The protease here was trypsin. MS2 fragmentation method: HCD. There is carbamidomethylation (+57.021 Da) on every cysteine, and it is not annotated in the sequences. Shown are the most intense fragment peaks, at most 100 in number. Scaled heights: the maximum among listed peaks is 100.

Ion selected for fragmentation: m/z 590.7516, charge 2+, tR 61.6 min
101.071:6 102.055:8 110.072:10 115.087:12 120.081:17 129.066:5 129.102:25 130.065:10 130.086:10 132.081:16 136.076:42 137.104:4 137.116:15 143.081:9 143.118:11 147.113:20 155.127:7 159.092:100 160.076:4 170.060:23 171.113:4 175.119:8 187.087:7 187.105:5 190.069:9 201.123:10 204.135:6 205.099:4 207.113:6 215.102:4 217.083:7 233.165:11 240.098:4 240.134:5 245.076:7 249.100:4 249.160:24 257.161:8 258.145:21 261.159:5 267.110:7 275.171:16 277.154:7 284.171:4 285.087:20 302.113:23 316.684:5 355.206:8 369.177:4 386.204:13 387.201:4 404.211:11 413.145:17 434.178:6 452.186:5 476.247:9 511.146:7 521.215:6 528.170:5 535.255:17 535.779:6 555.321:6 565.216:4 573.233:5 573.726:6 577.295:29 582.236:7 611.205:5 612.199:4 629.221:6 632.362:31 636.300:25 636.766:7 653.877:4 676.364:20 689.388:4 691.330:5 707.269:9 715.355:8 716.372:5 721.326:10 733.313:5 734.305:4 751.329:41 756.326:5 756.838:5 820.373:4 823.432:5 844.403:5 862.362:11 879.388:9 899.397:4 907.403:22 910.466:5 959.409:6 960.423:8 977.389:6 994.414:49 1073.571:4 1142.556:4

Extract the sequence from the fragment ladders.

The precursor, m/z 590.7516 with charge state 2+, has neutral mass 1179.489 Da.

y series, read from the C-terminus, starting from water plus a proton (19.018):
y1 147.113: +128.095 = K
y2 275.171: +128.058 = Q
y3 404.211: +129.040 = E
y4 535.255: +131.044 = M
y5 636.300: +101.045 = T
y6 751.329: +115.029 = D
y7 879.388: +128.059 = Q
y8 994.414: +115.026 = a gap consistent with D
How far from the last y ion to MH+? 186.08 = W

Combined: W[115.026 Da]QDTMEQK. These steps give only the mass of each gap.

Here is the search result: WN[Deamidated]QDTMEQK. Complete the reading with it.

N[Deamidated] accounts for the 115.026 gap (calc. 115.027).
Calculated mass 1179.487 Da; observed 1179.489 Da.

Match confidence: near certain
Peak identities: {"147.11": "y1", "275.17": "y2", "404.21": "y3", "535.26": "y4", "636.30": "y5", "751.33": "y6", "879.39": "y7", "994.41": "y8", "302.11": "b2", "129.10": "y1-H2O", "130.09": "y1-NH3", "257.16": "y2-H2O", "258.15": "y2-NH3", "386.20": "y3-H2O", "733.31": "y6-H2O", "734.31": "y6-NH3", "862.36": "y7-NH3", "977.39": "y8-NH3", "285.09": "b2-NH3", "413.15": "b3-NH3", "528.17": "b4-NH3", "629.22": "b5-NH3", "582.24": "p-NH3^2", "101.07": "imm Q", "102.06": "imm E", "159.09": "imm W"}